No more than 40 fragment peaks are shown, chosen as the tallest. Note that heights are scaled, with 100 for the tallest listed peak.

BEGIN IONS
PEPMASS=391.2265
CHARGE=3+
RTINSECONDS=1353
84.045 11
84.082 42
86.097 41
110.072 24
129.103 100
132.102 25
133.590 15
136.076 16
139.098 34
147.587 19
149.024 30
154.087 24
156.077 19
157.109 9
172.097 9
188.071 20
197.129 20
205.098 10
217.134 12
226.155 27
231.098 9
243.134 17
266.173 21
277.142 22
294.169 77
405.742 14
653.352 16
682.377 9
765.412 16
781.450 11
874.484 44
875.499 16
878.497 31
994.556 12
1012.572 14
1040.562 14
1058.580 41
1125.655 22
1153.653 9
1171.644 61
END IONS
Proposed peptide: RHPKYKTEL
Confidence in the match: 0.99
Not ruled out: none close
Modified residues: none | Molecular formula: C53H86N16O14 | Calculated mass: 1170.6509 Da | Error: +5.7 ppm | Cleavages seen: 6 of 8
Ions assigned: y1 (132.102); y5 (653.352); y6 (781.450); y7 (878.497); b2 (294.169); b2++ (147.587); b5 (682.377); b6++ (405.742); b8 (1040.562); y2-H2O (243.134); b2-NH3 (277.142); a2 (266.173); a8 (1012.572); imm E-H2O (84.045); imm K-NH3 (84.082); imm L/I (86.097); imm H (110.072); imm Y (136.076)

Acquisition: The material is from Homo sapiens. The sample: extract: MHC class I immunoprecipitated peptides. The peptides were analyzed without enzymatic digestion. Measured on orbitrap.